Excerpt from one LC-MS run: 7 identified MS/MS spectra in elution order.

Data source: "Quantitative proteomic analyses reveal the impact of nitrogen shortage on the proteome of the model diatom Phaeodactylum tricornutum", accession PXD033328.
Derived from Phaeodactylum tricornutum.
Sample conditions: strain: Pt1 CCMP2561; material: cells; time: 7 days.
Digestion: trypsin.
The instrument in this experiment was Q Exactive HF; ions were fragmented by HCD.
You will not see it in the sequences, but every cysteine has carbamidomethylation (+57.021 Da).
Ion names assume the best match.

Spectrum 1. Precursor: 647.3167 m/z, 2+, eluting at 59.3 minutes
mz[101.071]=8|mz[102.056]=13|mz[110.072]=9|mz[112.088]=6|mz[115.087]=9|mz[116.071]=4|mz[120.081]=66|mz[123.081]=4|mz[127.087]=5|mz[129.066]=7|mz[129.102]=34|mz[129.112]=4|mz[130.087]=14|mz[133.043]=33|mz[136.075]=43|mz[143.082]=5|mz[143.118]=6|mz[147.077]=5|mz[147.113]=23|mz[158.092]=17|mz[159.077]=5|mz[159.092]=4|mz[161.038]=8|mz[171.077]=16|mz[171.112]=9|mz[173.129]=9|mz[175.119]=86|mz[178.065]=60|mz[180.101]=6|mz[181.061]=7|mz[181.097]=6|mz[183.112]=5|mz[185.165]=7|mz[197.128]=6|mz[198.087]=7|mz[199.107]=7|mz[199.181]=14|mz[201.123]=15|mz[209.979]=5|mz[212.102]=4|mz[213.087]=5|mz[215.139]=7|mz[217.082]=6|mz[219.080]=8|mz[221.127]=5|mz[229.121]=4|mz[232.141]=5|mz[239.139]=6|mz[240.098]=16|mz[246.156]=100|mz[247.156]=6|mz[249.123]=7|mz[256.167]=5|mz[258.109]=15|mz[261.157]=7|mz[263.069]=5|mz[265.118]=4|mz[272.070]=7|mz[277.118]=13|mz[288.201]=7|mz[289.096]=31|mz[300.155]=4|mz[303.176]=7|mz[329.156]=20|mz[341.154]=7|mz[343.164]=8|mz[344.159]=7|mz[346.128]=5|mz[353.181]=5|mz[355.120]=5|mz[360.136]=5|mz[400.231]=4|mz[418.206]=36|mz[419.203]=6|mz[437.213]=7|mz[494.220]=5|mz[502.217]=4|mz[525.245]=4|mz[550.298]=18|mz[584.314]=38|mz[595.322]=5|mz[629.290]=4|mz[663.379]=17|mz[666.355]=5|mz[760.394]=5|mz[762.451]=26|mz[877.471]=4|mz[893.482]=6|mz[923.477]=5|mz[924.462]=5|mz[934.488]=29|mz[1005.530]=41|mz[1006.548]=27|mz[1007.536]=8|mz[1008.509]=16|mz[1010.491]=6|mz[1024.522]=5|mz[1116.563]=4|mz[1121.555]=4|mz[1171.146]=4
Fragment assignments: 101.07: imm. Q; 112.09: imm. R-NH3; 120.08: imm. F; 129.11: imm. R; 133.04: a1+; 158.09: y1-NH3+; 175.12: y1+; 272.07: b2-NH3+; 289.10: b2+; 360.14: b3+; 419.20: y3-H2O+; 437.21: y3+; 550.30: y4+; 663.38: y5+; 762.45: y6+; 877.47: y7+; 934.49: y8+; 1005.53: y9+; 1116.56: y10-NH3+
Hits:
1) CQAGDVILFDR - very high, 99%
Bonds covered: 8 of 10 | Taxon: Phaeodactylum tricornutum | Residues whose order the peaks leave open: C1-Q2, F9-D10

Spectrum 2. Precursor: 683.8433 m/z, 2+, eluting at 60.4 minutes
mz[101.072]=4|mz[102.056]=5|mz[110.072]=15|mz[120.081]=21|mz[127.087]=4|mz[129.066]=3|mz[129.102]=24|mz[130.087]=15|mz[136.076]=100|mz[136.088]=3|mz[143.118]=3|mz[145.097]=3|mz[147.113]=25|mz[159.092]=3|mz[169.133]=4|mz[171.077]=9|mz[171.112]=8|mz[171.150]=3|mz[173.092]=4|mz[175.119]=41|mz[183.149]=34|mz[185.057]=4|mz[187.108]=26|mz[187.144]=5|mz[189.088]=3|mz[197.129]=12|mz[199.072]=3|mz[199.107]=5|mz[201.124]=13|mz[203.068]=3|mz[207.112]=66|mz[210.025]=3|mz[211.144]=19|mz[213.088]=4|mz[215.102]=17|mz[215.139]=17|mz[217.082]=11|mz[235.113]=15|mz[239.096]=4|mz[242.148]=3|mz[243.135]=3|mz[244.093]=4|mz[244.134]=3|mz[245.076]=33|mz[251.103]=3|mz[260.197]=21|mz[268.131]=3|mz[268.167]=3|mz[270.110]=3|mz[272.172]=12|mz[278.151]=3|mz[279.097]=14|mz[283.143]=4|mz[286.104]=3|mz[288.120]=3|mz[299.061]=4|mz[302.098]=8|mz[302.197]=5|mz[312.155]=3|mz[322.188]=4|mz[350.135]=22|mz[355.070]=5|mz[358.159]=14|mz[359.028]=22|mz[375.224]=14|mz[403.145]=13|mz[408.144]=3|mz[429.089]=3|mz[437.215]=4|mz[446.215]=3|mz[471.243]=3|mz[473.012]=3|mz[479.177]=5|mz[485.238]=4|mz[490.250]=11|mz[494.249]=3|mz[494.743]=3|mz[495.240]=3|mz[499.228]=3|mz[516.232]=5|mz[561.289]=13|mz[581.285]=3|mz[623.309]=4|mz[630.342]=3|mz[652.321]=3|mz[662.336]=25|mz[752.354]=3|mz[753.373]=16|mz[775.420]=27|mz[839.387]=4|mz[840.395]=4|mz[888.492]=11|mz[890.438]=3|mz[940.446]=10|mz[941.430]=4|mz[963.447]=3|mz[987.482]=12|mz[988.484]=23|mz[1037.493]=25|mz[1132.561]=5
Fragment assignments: 102.06: imm. E; 129.10: y1-H2O+; 130.09: y1-NH3+; 136.08: imm. Y; 147.11: y1+; 207.11: a2+; 260.20: y2+; 270.11: internal TAD-H2O; 288.12: internal TAD; 302.10: internal ADD; 350.14: b3+; 358.16: internal DEI; 375.22: y3+; 403.15: internal TADD; 471.24: internal DEIL; 479.18: b4+; 490.25: y4+; 561.29: y5+; 662.34: y6+; 775.42: y7+
Hits:
1) AYDEILTADDLK - very high, 99%
Bonds covered: 9 of 11 | Taxon: Phaeodactylum tricornutum | Residues whose order the peaks leave open: A1-D3
Another precursor seems to contribute: DVLPTSESVFDR (2+, m/z 682.84): 175.12: y1+; 215.10: b2+; 437.22: y3+; 752.35: y6+; 839.39: y7+; 1037.49: y9+

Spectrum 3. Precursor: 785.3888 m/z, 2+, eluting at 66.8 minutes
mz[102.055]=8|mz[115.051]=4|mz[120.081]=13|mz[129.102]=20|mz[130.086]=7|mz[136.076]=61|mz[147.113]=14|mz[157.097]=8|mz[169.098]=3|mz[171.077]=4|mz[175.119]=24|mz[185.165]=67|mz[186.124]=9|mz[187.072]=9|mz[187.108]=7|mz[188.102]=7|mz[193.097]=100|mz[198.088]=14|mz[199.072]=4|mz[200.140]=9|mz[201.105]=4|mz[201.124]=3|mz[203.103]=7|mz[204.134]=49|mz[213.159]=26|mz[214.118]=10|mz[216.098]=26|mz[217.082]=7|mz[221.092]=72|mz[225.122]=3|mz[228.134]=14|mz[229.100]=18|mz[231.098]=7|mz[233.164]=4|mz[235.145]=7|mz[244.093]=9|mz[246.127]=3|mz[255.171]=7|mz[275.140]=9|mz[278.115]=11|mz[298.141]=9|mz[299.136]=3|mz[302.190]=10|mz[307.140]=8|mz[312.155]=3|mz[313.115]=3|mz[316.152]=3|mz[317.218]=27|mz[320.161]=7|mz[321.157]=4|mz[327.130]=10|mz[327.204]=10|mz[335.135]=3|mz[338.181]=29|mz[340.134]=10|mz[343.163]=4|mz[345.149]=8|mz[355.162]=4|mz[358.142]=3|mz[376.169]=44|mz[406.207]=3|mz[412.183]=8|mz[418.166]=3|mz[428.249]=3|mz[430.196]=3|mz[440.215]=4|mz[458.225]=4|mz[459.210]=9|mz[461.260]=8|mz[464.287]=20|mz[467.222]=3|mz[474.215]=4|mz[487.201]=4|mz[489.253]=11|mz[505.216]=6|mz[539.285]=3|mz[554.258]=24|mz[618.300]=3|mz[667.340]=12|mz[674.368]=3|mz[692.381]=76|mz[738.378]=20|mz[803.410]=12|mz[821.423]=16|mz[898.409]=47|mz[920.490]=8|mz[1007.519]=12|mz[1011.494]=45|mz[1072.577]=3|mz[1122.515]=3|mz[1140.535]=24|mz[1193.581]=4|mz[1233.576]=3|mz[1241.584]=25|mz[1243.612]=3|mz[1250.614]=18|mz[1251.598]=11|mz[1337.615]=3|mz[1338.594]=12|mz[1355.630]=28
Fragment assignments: 102.06: imm. E; 120.08: imm. F; 129.10: y1-H2O+; 130.09: y1-NH3+; 136.08: imm. Y; 147.11: y1+; 186.12: y2-H2O+; 187.11: y2-NH3+; 193.10: a2+; 204.13: y2+; 214.12: internal VGG; 221.09: b2+; 244.09: internal GGE; 298.14: internal ESV-H2O; 316.15: internal ESV; 317.22: y3+; 320.16: b3+; 340.13: internal EPM-H2O; 343.16: internal VGGE; 358.14: internal EPM; 376.17: internal PMF; 464.29: y4+; 489.25: internal PMFI; 692.38: y6+; 803.41: y7-H2O+; 821.42: y7+; 920.49: y8+; 1007.52: y9+; 1193.58: y11+; 1233.58: y12-NH3+; 1250.61: y12+
Hits:
1) GYVGGESVEPMFIGK - high, 90%
Bonds covered: 11 of 14 | Taxon: Phaeodactylum tricornutum | Residues whose order the peaks leave open: G1-Y2, G5-E6, P10-M11

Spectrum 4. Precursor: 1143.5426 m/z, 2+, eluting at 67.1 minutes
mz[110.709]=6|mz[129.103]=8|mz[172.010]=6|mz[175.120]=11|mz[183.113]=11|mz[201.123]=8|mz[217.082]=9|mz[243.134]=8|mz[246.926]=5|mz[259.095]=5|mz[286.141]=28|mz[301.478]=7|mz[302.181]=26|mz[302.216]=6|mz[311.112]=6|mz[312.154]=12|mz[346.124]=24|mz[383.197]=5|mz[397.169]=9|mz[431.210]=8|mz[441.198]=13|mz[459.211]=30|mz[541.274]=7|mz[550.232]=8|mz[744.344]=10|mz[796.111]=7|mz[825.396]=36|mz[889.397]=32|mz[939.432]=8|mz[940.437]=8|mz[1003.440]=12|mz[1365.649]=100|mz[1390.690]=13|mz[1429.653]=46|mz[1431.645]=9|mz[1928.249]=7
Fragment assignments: 175.12: y1+; 183.11: b2-H2O+; 201.12: b2+; 286.14: internal LGD; 312.15: b3-H2O+; 346.12: internal SEE; 441.20: b4-H2O+; 459.21: b4+; 744.34: b7+; 825.40: y7-CH4SO+; 889.40: y7+; 1003.44: y8+; 1365.65: y12-CH4SO+; 1429.65: y12+
Hits:
1) LSEELGDLPSLENPNQNM(ox)NR - high, 90%
Bonds covered: 7 of 19 | Taxon: Phaeodactylum tricornutum | Residues whose order the peaks leave open: L1-S2, L5-D7, P9-E12, P14-N19

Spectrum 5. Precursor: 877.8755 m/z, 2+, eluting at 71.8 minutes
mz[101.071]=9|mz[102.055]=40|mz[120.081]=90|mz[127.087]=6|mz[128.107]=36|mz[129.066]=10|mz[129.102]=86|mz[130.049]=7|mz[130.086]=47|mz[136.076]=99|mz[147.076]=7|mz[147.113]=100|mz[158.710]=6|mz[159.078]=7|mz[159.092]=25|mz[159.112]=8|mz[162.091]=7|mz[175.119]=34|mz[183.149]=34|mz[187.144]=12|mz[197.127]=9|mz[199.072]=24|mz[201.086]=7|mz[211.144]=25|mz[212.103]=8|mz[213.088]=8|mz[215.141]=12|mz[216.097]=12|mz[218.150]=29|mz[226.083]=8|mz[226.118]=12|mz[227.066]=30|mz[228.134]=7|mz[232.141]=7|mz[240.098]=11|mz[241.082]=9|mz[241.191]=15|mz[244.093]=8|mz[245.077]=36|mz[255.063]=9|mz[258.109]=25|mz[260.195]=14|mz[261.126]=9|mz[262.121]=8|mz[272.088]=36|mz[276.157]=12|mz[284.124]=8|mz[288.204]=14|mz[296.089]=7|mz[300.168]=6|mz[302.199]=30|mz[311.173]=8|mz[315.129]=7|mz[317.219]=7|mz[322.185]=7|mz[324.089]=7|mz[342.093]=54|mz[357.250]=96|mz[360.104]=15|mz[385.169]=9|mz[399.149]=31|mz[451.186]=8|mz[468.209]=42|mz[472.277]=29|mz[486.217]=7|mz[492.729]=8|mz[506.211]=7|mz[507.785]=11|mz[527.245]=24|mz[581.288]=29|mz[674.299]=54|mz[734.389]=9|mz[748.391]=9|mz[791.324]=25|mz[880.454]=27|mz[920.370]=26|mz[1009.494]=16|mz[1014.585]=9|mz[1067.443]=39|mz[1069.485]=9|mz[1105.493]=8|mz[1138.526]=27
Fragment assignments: 101.07: imm. Q; 102.06: a1+; 120.08: imm. F; 129.10: y1-H2O+; 130.09: y1-NH3+; 147.11: y1+; 227.07: b2-H2O+; 245.08: b2+; 260.20: y2+; 342.09: b3-H2O+; 357.25: y3+; 360.10: b3+; 472.28: y4+; 880.45: y7+; 1009.49: y8+
Hits:
1) EDDEQEEFNFDPIK - very high, 99%
Bonds covered: 8 of 13 | Taxon: Phaeodactylum tricornutum | Residues whose order the peaks leave open: E1-D2, E4-E6, F8-F10

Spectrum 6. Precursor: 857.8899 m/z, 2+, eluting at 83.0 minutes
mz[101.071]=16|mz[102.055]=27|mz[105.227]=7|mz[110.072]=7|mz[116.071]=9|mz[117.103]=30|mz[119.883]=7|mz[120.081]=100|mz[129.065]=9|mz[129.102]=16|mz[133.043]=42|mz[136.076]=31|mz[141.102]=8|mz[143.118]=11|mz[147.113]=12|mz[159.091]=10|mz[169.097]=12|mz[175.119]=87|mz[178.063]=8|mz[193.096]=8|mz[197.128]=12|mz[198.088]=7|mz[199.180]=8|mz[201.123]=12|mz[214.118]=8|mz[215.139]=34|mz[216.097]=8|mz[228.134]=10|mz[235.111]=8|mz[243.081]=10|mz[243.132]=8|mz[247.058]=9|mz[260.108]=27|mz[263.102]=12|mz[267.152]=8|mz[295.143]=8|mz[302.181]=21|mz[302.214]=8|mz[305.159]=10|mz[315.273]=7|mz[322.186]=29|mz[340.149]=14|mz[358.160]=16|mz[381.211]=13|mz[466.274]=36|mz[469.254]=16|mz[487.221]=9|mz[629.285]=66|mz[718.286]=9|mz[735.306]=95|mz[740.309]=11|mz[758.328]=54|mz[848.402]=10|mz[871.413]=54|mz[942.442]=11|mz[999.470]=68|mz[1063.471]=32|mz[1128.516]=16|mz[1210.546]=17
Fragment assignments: 101.07: imm. Q; 102.06: a1+; 120.08: imm. F; 133.04: imm. C(cam); 175.12: y1+; 215.14: a2+; 243.13: b2+; 340.15: b3-H2O+; 358.16: b3+; 487.22: b4-H2O+; 718.29: y6-NH3+; 735.31: y6+; 848.40: y7+; 1063.47: y9+; 1210.55: y10+
Hits:
1) ELDFFSQIPSSCER - very high, 99%
Bonds covered: 7 of 13 | Taxon: Phaeodactylum tricornutum | Residues whose order the peaks leave open: E1-L2, S6-Q7, P9-E13

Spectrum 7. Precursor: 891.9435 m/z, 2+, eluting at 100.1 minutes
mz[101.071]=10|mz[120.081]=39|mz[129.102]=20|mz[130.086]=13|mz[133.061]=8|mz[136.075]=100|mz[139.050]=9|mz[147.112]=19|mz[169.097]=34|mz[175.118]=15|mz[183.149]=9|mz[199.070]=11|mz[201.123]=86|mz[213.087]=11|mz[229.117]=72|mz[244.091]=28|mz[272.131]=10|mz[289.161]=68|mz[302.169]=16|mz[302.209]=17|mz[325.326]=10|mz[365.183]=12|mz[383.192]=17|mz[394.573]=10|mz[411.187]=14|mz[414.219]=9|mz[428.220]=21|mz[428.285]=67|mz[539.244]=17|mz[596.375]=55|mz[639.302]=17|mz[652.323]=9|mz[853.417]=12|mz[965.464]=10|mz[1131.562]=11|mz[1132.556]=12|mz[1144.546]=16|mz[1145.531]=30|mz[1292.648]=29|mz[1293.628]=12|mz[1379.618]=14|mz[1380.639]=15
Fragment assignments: 101.07: imm. Q; 120.08: imm. F; 129.10: y1-H2O+; 130.09: y1-NH3+; 147.11: y1+; 383.19: a4+; 411.19: b4+; 428.29: y4+; 539.24: b5+; 596.38: y6+; 652.32: b6+; 1131.56: y11+
Hits:
1) (pyro)-QLADQLADFSDPAPALK - high, 90%
Bonds covered: 6 of 16 | Taxon: Phaeodactylum tricornutum | Residues whose order the peaks leave open: Q1-D4, A7-D11, P12-A13, P14-L16